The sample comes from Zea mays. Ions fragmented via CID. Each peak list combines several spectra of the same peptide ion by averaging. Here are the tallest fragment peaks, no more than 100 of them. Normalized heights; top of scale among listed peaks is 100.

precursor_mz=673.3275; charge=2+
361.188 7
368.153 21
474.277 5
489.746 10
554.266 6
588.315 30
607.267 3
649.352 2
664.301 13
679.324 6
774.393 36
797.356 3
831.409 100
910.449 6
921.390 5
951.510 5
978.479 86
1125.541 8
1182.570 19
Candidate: YGFFGWNLWR
Reliability: 99%
Competing matches: none found
Modifications: none; Explained intensity: 90%; Order not shown by the fragments: W9-R10
Ions assigned:
361.188 y2
368.153 b3
474.277 y3
489.746 y7^2
588.315 y4
664.301 precursor-18^2
774.393 y5
831.409 y6
978.479 y7
1125.541 y8
1182.570 y9